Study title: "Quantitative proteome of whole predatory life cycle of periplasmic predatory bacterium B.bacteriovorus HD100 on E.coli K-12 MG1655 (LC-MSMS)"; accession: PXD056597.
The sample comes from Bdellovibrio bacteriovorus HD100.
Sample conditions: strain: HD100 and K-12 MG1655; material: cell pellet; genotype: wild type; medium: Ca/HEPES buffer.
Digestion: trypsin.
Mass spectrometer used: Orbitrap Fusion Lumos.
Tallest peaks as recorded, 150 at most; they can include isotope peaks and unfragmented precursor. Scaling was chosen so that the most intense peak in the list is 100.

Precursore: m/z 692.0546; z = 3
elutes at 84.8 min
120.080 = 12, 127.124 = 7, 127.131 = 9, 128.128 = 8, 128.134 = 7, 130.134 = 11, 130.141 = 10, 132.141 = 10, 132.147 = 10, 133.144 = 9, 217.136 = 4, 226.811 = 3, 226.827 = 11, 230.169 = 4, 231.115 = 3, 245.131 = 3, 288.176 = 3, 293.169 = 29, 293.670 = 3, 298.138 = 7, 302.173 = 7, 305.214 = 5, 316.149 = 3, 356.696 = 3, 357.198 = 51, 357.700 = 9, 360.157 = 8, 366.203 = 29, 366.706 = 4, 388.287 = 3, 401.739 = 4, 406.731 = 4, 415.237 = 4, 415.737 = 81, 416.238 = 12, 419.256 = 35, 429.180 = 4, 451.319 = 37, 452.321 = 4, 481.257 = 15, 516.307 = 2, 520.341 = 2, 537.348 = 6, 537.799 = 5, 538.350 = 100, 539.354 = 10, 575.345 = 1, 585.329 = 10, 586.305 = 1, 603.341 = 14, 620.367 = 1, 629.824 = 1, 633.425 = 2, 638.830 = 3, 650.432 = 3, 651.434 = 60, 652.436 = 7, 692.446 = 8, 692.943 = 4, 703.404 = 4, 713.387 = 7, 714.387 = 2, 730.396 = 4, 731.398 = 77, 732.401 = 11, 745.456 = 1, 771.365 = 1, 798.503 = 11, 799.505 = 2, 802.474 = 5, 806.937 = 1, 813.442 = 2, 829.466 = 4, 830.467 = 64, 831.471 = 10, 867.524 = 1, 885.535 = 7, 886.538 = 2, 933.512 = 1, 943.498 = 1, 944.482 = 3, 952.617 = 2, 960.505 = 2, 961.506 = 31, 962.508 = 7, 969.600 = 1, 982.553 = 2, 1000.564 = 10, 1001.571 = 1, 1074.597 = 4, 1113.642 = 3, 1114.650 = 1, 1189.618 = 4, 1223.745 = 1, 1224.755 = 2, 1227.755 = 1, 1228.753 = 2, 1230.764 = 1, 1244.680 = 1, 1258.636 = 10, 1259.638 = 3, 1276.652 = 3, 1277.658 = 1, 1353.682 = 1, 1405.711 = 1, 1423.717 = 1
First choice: [TMTpro]-NPSQVMLDSFISK[TMTpro] [0.99]
Modified residues: a TMTpro tag on the N-terminus and a TMTpro tag on K13
Formula: C80[13C]14H154N18[15N]4O27S
Calculated monoisotopic mass: 2073.1426 Da
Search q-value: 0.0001
Observed mass: 2073.142 Da
Fragment assignments:
120.08  immonium F
127.12  reporter
127.13  reporter
128.13  reporter
128.13  reporter
130.13  reporter
130.14  reporter
132.14  reporter
132.15  reporter
133.14  reporter
217.14  ML-CO internal
231.12  VM internal
245.13  ML internal
298.14  LDS-H2O internal
305.21  cleaved tag
316.15  LDS internal
360.16  MLD internal
419.26  b1
451.32  y1
452.32  y1 isotope
516.31  b2
520.34  y2-H2O
538.35  y2
539.35  y2 isotope
575.35  a3
585.33  b3-H2O
603.34  b3
633.43  y3-H2O
651.43  y3
652.44  y3 isotope
703.40  a4
713.39  b4-H2O
714.39  b4-H2O isotope
731.40  b4
732.40  b4 isotope
798.50  y4
799.51  y4 isotope
802.47  a5
813.44  b5-NH3
830.47  b5
831.47  b5 isotope
867.52  y5-H2O
885.54  y5
886.54  y5 isotope
933.51  a6
943.50  b6-H2O
944.48  b6-NH3
961.51  b6
962.51  b6 isotope
982.55  y6-H2O
1000.56  y6
1001.57  y6 isotope
1074.60  b7
1113.64  y7
1114.65  y7 isotope
1189.62  b8
1244.68  y8
1258.64  b9-H2O
1259.64  b9-H2O isotope
1276.65  b9
1277.66  b9 isotope
1405.71  b10-H2O
1423.72  b10